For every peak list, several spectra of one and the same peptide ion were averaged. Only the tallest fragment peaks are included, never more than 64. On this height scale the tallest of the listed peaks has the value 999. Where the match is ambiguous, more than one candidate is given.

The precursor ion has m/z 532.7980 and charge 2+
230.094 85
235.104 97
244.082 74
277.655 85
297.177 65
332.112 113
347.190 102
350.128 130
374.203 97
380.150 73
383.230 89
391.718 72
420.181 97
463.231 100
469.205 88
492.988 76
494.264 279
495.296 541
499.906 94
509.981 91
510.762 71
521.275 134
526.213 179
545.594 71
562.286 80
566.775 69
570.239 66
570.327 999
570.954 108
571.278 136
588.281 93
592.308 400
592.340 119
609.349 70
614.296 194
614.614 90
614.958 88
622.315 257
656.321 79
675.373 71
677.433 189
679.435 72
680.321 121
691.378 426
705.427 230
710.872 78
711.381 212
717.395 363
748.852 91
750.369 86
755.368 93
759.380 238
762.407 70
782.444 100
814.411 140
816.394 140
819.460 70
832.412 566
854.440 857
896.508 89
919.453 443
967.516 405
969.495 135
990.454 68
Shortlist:
1. PLYVAFAQR: 99%
PTMs: none; Calculated monoisotopic mass: 1063.5815 Da; Matched intensity: 22%
Annotated peaks: 854.440: y7; 691.378: b6; 967.516: y8; 592.308: y5; 521.275: y4; 374.203: b3; 762.407: b7

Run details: In terms of species, the sample is from Zea mays. Fragmentation was carried out by CID.